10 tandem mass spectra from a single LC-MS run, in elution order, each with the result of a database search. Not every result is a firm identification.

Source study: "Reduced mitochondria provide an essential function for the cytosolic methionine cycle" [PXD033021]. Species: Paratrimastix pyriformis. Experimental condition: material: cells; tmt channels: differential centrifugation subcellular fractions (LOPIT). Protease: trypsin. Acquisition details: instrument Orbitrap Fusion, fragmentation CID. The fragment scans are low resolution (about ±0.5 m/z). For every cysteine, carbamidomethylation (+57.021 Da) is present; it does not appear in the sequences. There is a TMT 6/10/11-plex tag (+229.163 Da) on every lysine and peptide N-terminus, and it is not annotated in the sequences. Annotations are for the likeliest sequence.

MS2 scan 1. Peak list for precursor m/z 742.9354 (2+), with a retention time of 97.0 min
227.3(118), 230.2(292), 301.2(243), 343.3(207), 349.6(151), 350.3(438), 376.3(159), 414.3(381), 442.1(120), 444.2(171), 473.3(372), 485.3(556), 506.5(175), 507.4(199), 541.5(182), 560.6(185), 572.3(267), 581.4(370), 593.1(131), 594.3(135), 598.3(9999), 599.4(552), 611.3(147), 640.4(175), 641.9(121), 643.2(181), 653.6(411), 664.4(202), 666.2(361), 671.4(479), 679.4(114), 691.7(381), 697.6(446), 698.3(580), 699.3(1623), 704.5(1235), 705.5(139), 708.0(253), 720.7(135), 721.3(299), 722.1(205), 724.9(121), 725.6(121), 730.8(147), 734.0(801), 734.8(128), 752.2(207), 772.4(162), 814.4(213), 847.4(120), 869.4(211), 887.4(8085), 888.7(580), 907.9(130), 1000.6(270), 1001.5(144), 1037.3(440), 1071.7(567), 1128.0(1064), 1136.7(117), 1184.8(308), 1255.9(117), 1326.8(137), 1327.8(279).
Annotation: {"y5": 598.3, "y7": 814.4, "y9": 1000.6, "y10": 1071.7, "b1": 301.2, "b2": 414.3, "b3": 485.3, "b4": 572.3, "b5": 671.4, "b7": 887.4, "y5-NH3": 581.4, "b7-H2O": 869.4, "prec-H2O++": 734.0, "y5 isotope": 599.4, "y9 isotope": 1001.5}
Interpretation: ALASVTDPIVNR
Reliability: very strong
Not ruled out: n/a

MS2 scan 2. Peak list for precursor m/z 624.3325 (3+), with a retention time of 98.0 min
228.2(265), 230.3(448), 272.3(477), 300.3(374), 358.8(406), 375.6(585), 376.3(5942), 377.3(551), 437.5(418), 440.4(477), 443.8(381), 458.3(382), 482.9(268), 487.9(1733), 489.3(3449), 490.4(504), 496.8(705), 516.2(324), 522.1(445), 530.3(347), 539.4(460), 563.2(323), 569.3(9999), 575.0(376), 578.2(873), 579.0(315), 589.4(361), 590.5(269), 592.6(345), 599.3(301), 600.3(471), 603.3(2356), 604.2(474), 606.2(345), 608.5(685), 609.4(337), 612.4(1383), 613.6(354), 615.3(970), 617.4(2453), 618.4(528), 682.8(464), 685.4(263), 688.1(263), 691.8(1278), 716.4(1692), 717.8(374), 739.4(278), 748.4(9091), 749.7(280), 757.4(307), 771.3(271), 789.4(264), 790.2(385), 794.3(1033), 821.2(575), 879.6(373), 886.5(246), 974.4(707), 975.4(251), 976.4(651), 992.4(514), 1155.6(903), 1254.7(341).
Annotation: {"y1": 376.3, "y2": 489.3, "y3": 617.4, "y4": 716.4, "y5": 879.6, "y7++": 539.4, "b5": 794.3, "b7": 992.4, "b7++": 496.8, "b8": 1155.6, "b8++": 578.2, "b10++": 691.8, "b7-H2O": 974.4, "b7-H2O++": 487.9, "b8-H2O++": 569.3, "y2 isotope": 490.4, "y3 isotope": 618.4, "b7-H2O isotope": 975.4}
Interpretation: M[Oxidation]MN[Deamidated]GNPTYVQLK
Reliability: weak
Not ruled out: MM[Oxidation]N[Deamidated]GNPTYVQLK [very weak]; M[Oxidation]MNGN[Deamidated]PTYVQLK [very weak]
Too few site-determining ions to place the modification firmly.

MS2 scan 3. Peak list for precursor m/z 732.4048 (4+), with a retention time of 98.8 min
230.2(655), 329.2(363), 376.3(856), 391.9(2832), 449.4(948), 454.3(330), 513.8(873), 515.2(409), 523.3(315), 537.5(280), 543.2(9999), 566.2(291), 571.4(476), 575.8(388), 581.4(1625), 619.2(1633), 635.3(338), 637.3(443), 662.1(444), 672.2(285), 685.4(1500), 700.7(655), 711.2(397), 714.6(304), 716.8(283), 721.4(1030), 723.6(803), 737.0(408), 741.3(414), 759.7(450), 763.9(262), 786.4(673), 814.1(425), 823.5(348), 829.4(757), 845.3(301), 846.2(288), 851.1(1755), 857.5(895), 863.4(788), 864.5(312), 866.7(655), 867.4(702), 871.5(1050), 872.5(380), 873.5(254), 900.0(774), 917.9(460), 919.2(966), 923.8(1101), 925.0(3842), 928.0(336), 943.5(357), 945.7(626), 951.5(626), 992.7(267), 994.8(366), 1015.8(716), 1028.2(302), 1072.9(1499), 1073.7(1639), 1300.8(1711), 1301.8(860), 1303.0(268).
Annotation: {"y1": 376.3, "y4++": 391.9, "y5++": 449.4, "y6++": 513.8, "y9++": 814.1, "y9+++": 543.2, "y10++": 871.5, "y10+++": 581.4, "y11+++": 619.2, "y12++": 992.7, "y13++": 1028.2, "y14+++": 723.6, "b1": 329.2, "b3": 571.4, "b5": 759.7, "b10": 1300.8, "b14++": 1015.8, "b18+++": 851.1, "y11-H2O++": 919.2, "b8 or b15++": 1072.9, "b10 isotope": 1301.8}
Interpretation: VIETSLAELN[Deamidated]KNEEDSYRK
Reliability: strong
Not ruled out: n/a

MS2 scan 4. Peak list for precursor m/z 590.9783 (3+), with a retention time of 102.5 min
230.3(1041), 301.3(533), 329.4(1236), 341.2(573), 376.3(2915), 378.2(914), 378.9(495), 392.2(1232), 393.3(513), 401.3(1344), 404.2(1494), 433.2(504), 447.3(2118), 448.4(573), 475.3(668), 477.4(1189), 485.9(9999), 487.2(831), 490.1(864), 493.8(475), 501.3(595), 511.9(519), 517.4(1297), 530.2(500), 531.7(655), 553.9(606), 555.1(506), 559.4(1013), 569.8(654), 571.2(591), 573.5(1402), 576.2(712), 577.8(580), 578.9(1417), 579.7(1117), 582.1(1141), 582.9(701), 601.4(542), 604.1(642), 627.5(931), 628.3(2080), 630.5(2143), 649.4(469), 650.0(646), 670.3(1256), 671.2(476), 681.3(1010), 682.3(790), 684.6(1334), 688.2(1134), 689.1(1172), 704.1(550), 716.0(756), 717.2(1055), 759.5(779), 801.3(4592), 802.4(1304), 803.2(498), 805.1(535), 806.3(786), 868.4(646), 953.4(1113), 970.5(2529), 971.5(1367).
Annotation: {"y3": 404.2, "y4": 517.4, "y5": 630.5, "y8": 970.5, "y8++": 485.9, "b1": 301.3, "b4": 601.4, "b5": 688.2, "b6": 801.3, "b10++": 628.3, "b11++": 684.6, "b6 isotope": 802.4, "y8 isotope": 971.5}
Interpretation: ANADSLPDQLLNN[Deamidated]R
Reliability: moderate
Not ruled out: ANADSLPDQLLN[Deamidated]NR [very weak]
Too few site-determining ions to place the modification firmly.

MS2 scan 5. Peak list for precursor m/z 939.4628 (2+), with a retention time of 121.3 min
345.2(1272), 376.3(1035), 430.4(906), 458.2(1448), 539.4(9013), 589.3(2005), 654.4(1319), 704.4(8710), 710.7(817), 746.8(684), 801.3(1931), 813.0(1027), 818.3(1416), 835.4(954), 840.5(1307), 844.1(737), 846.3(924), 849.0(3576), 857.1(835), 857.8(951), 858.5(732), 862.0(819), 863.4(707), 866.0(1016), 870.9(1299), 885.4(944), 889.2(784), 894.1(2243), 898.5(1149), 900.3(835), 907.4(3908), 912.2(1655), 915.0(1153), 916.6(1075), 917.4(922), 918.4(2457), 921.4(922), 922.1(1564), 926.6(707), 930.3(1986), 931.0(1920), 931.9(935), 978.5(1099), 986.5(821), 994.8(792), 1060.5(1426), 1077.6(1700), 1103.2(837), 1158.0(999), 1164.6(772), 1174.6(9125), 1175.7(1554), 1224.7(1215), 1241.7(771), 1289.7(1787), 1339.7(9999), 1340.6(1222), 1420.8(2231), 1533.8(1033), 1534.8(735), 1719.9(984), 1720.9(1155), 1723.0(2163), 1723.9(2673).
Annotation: {"y2": 539.4, "y3": 654.4, "y6": 1060.5, "y7": 1174.6, "y8": 1289.7, "y9": 1420.8, "y10": 1533.8, "b1": 345.2, "b2": 458.2, "b3": 589.3, "b4": 704.4, "b5": 818.3, "b6": 978.5, "b7": 1077.6, "b8": 1224.7, "b9": 1339.7, "b10++": 849.0, "a2": 430.4, "y4 or b5-NH3": 801.3, "prec-H2O++": 930.3, "y7 isotope": 1175.7, "b9 isotope": 1340.6, "y10 isotope": 1534.8}
Interpretation: DIMDNCVFDKY
Reliability: very strong
Not ruled out: n/a

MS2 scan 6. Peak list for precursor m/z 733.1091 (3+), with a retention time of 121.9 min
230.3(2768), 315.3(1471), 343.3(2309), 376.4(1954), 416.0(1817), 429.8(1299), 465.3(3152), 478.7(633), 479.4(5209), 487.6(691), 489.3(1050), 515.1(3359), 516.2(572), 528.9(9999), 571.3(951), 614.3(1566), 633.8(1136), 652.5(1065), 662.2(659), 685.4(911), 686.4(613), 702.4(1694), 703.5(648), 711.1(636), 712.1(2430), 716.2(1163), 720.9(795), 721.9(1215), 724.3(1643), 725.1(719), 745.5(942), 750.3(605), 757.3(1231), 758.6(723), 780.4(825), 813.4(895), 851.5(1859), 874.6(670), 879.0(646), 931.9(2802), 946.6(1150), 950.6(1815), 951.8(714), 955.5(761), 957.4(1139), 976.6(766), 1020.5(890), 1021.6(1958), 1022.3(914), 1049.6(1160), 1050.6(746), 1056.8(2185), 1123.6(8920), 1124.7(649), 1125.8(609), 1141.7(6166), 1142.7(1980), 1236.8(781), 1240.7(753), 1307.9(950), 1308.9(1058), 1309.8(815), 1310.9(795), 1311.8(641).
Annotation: {"y6": 745.5, "y7": 874.6, "y10": 1141.7, "y10++": 571.3, "y11": 1240.7, "b4++": 429.8, "b5++": 479.4, "b6": 1056.8, "b6++": 528.9, "b14++": 955.5, "y10 isotope": 1142.7}
Interpretation: SKPSVVPIGEWTAVLR
Reliability: strong
Not ruled out: n/a

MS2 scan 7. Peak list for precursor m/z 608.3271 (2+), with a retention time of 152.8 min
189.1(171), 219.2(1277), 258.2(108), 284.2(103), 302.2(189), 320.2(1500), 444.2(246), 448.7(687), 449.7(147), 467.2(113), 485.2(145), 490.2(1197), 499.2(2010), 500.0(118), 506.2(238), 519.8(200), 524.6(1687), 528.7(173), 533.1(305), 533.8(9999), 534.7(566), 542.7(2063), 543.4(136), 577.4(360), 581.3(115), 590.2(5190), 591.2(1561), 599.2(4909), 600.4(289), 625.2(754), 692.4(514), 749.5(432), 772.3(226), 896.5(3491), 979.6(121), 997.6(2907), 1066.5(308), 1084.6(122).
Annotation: {"y2": 219.2, "y3": 320.2, "y5": 524.6, "y6": 625.2, "y7": 772.3, "b2": 444.2, "b4": 692.4, "b5": 749.5, "b6": 896.5, "b7": 997.6, "b8": 1084.6, "y5-H2O": 506.2, "b8-H2O": 1066.5, "prec-H2O++": 599.2}
Interpretation: DVFTGFTSL
Reliability: very strong
Not ruled out: n/a

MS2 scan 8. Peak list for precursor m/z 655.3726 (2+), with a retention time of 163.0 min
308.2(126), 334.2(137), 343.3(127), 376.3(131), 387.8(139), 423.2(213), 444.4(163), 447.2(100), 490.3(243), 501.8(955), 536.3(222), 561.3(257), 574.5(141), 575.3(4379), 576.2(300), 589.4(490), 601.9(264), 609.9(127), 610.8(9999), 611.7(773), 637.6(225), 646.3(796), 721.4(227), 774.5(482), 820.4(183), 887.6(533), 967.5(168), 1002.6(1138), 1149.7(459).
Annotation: {"y3": 308.2, "y4": 423.2, "y5": 536.3, "y7": 721.4, "b2": 490.3, "b3": 589.4, "b5": 774.5, "b6": 887.6, "b7": 1002.6, "b7++": 501.8, "b8": 1149.7, "a3": 561.3}
Interpretation: LFVGQLDFAA
Reliability: very strong
Not ruled out: n/a

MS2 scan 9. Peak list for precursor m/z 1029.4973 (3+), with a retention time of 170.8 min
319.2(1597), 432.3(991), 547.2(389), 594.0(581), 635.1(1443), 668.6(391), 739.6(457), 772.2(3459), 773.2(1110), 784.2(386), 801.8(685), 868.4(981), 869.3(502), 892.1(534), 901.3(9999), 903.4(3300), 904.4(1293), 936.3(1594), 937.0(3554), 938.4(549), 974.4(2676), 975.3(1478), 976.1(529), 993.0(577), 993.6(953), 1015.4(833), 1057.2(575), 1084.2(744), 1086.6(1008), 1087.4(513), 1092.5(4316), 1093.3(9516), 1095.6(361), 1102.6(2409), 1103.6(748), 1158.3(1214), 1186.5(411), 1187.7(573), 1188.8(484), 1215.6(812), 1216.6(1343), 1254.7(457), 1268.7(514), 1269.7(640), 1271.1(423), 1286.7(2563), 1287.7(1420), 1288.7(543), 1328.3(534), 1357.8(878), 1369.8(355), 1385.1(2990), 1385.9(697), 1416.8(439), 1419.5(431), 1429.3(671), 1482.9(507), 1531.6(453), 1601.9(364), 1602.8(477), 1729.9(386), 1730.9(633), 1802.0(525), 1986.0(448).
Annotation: {"y3": 319.2, "y4": 432.3, "y5": 547.2, "y8": 772.2, "y9": 903.4, "y10": 974.4, "y11": 1102.6, "y12": 1215.6, "y14": 1357.8, "b4": 668.6, "b5": 739.6, "b6": 868.4, "b7": 1015.4, "b8": 1086.6, "b9": 1187.7, "b13": 1601.9, "b14": 1729.9, "b16++": 936.3, "b18++": 1057.2, "b19++": 1092.5, "b20++": 1158.3, "b24++": 1328.3, "b25++": 1385.1, "y13-H2O++ or b10-H2O++": 635.1, "y18++ or b15++": 901.3, "y13 or b10": 1286.7, "y8 isotope": 773.2, "b6 isotope": 869.3, "y9 isotope": 904.4, "y10 isotope": 975.3, "y11 isotope": 1103.6, "b9 isotope": 1188.8}
Interpretation: GFAYAEFATVEDAQAALQAMN[Ammonia-loss]GADISGR
Reliability: moderate
Not ruled out: n/a

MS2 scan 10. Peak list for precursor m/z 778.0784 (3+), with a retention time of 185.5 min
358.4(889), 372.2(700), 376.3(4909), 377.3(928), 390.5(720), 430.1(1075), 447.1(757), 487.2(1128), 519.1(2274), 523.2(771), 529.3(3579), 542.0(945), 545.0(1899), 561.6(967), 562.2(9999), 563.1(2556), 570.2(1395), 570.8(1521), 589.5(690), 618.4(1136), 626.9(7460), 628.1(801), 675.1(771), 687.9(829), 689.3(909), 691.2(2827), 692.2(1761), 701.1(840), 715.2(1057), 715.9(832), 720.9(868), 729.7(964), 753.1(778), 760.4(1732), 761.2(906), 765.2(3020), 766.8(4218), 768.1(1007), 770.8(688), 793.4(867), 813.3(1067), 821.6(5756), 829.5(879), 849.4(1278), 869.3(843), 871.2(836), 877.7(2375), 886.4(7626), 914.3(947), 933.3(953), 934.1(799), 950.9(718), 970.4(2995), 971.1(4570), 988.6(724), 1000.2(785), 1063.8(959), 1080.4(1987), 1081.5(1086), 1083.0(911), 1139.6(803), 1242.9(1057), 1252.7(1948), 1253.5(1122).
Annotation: {"y5": 562.2, "y6": 691.2, "y8": 933.3, "y9": 1080.4, "b2": 430.1, "b3": 529.3, "b5": 829.5, "b6": 886.4, "b9": 1139.6, "b9++": 570.8, "b10": 1252.7, "b10++": 626.9, "b12++": 765.2, "b13++": 821.6, "y4-H2O": 447.1, "y5 isotope": 563.1, "y9 isotope": 1081.5, "b10 isotope": 1253.5}
Interpretation: TVVWNGPVGIFEIEPFNQG
Reliability: very strong
Not ruled out: n/a